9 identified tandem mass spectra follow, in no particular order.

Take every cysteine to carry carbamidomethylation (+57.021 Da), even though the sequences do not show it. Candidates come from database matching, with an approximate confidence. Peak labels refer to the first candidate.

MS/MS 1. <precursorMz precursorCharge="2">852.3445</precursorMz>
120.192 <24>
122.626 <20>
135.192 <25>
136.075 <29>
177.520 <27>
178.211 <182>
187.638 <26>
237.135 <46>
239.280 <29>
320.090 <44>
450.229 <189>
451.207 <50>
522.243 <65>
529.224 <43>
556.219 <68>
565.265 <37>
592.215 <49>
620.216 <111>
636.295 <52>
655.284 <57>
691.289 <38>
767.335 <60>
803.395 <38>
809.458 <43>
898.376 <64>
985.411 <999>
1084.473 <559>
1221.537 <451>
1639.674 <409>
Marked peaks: 136.075: imm. Y; 237.135: internal HV; 320.090: b3; 450.229: y4; 556.219: b5-CH4SO; 565.265: y5; 592.215: a5; 620.216: b5; 636.295: y6; 655.284: b6-CH4SO; 767.335: y7; 898.376: y8; 985.411: y9; 1084.473: y10; 1221.537: y11
Interpretation: DM(ox)GYHVSMMADSTSR - 99%

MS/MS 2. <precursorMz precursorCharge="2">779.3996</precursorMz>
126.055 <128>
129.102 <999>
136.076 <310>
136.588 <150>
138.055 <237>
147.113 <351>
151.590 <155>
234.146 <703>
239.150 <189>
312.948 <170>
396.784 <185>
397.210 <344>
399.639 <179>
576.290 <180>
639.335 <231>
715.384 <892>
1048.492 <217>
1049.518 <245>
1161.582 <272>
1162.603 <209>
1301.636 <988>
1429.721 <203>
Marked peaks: 129.102: y1-H2O; 136.076: imm. Y; 147.113: y1; 234.146: y2; 239.150: b2-H2O; 397.210: y3; 639.335: y5; 1048.492: b9; 1161.582: b10; 1301.636: y11; 1429.721: y12
Interpretation: KQSYNNAIELYSK - 99%

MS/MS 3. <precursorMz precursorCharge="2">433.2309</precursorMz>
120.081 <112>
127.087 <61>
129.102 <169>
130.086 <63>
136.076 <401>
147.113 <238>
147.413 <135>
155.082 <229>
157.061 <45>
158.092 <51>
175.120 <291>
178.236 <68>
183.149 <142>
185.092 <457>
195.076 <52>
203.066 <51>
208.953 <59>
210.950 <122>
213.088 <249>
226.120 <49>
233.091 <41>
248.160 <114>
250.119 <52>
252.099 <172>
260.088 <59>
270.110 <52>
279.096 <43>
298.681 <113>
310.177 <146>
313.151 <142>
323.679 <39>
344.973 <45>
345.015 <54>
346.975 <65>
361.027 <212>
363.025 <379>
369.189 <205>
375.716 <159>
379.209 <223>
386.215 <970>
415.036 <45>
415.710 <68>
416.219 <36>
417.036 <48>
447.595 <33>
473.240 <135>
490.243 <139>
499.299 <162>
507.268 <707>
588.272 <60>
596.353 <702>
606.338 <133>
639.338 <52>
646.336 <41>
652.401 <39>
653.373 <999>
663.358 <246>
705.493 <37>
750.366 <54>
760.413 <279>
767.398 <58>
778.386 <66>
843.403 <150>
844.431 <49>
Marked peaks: 127.087: internal PG-CO; 155.082: internal PG; 158.092: y1-NH3; 175.120: y1; 185.092: a2; 195.076: b2-H2O; 213.088: b2; 252.099: b3-H2O; 270.110: b3; 298.681: y5^2; 369.189: y3-NH3; 375.716: y7^2; 386.215: y3; 499.299: y4; 596.353: y5; 653.373: y6
Interpretation: DPGPIPNR - 99%

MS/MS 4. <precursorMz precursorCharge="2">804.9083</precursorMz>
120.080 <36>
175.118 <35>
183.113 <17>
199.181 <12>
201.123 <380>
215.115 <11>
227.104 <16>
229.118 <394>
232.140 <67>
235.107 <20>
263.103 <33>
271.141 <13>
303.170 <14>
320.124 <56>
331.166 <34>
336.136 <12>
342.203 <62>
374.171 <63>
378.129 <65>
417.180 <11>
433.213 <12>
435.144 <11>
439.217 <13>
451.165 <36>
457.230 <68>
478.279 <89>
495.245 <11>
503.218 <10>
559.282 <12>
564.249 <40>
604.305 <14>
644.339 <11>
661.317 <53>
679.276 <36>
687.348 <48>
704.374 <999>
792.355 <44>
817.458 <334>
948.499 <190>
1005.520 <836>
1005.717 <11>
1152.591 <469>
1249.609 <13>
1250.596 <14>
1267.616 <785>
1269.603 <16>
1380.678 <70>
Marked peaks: 120.080: imm. F; 175.118: y1; 201.123: a2; 215.115: y2-NH3; 227.104: internal PE; 229.118: b2; 232.140: y2; 235.107: internal DF-CO; 263.103: internal DF; 320.124: internal DFG; 336.136: internal FGM; 342.203: b3; 374.171: internal PEF; 439.217: b4-H2O; 451.165: internal DFGM; 457.230: b4; 478.279: y4; 604.305: b5; 661.317: b6; 687.348: y6-NH3; 704.374: y6; 792.355: b7; 817.458: y7; 948.499: y8; 1005.520: y9; 1152.591: y10; 1249.609: y11-H2O; 1250.596: y11-NH3; 1267.616: y11
Interpretation: DLIDFGMIPEFVGR - 99%

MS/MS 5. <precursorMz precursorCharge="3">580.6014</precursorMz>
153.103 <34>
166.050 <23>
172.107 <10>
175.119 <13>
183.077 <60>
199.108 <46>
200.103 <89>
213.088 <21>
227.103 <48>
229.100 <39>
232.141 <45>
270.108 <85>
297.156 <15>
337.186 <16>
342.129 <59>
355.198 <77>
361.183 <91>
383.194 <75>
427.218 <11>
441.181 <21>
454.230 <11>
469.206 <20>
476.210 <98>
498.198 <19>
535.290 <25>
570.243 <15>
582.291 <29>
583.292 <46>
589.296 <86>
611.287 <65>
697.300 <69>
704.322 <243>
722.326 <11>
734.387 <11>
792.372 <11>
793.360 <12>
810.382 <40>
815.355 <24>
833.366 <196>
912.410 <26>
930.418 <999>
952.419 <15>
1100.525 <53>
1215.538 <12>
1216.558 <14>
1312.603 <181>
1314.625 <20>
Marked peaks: 172.107: a2; 175.119: y1; 183.077: b2-NH3; 199.108: internal PE-CO; 200.103: b2; 213.088: internal PD; 227.103: internal PE; 229.100: internal PM; 232.141: y2; 270.108: internal PDG; 297.156: b3; 342.129: internal PED; 361.183: y3; 383.194: internal PDGL; 441.181: internal PMPD; 476.210: y4; 570.243: internal PEDID; 589.296: y5; 611.287: internal PMPDGL; 697.300: b7; 704.322: y6; 722.326: y13^2; 792.372: b8-H2O; 793.360: b8-NH3; 810.382: b8; 815.355: y7-H2O; 833.366: y7; 912.410: y8-H2O; 930.418: y8; 1100.525: y10; 1312.603: y12
Interpretation: AQPMPDGLPEDIDEGR - 99%

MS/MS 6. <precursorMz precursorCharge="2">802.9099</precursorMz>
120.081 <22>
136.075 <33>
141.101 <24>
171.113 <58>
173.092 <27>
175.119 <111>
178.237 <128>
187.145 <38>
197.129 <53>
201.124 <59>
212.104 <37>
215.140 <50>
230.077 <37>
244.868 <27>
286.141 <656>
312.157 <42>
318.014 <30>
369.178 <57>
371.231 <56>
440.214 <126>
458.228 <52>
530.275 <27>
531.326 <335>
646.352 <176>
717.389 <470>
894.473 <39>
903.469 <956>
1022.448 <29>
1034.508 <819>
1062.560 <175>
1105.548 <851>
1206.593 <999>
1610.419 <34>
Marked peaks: 171.113: b2; 173.092: internal TA; 175.119: y1; 187.145: internal IT-CO; 197.129: internal IT-H2O; 215.140: internal IT; 286.141: b3; 531.326: y5; 646.352: y6; 717.389: y7; 903.469: y8; 1034.508: y9; 1105.548: y10; 1206.593: y11
Interpretation: LGDITAMWADATLAR - 99%

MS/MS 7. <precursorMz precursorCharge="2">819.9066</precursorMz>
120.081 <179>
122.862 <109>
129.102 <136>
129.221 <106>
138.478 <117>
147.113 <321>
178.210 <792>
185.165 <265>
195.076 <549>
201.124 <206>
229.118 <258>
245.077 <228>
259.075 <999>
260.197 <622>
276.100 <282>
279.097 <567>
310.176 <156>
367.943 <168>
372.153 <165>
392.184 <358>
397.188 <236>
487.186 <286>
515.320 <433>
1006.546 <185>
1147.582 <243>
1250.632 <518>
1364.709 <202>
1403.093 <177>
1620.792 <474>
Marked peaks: 120.081: imm. F; 129.102: y1-H2O; 147.113: y1; 259.075: b2-NH3; 260.197: y2; 276.100: b2; 372.153: b3-NH3; 487.186: b4-NH3; 1006.546: y9; 1250.632: y11
Interpretation: QM(ox)LDEANSFVEVIK - 90%

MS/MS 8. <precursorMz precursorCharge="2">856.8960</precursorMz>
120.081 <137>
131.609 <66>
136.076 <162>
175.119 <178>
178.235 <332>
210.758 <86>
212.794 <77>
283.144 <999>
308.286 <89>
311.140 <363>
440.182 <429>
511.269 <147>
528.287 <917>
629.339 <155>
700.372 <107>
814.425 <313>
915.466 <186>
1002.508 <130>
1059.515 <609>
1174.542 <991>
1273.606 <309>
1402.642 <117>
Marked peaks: 120.081: imm. F; 136.076: imm. Y; 175.119: y1; 283.144: a2; 311.140: b2; 440.182: b3; 511.269: y5-NH3; 528.287: y5; 629.339: y6; 700.372: y7; 814.425: y8; 915.466: y9; 1002.508: y10; 1059.515: y11; 1174.542: y12; 1273.606: y13; 1402.642: y14
Interpretation: FYEVDGSTNATPGQAR - 99%

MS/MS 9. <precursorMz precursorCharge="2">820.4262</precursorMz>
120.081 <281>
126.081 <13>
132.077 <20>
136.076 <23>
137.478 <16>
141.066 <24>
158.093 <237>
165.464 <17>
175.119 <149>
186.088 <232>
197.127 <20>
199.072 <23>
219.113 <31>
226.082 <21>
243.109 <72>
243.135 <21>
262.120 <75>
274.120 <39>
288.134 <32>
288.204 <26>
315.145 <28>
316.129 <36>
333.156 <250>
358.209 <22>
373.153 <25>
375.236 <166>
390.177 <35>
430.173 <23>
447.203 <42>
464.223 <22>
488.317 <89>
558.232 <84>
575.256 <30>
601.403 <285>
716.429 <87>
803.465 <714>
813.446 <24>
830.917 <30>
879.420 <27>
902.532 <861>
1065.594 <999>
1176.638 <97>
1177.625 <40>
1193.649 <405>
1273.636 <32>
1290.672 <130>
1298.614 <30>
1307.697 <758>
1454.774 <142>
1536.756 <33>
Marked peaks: 120.081: imm. F; 136.076: imm. Y; 158.093: a2; 175.119: y1; 186.088: b2; 219.113: internal AF; 243.109: internal NQ; 262.120: internal FN; 288.204: y2; 315.145: b3-H2O; 316.129: b3-NH3; 333.156: b3; 358.209: y3-NH3; 375.236: y3; 390.177: internal FNQ; 430.173: b4-NH3; 447.203: b4; 488.317: y4; 558.232: b5-NH3; 575.256: b5; 601.403: y5; 716.429: y6; 803.465: y7; 902.532: y8; 1065.594: y9; 1176.638: y10-NH3; 1193.649: y10; 1290.672: y11-NH3; 1307.697: y11; 1454.774: y12
Interpretation: NAFNQYVSDLISIR - 99%

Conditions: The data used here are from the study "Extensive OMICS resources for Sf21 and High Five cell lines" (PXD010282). Organisms in this study: Spodoptera frugiperda and Trichoplusia ni. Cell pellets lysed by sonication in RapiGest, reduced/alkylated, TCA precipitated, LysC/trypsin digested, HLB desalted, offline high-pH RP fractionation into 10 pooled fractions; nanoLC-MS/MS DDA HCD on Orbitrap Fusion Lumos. The enzyme used for digestion was trypsin. These are deconvoluted peaks, so an ion of higher charge, the precursor included, can appear at its 1+ m/z.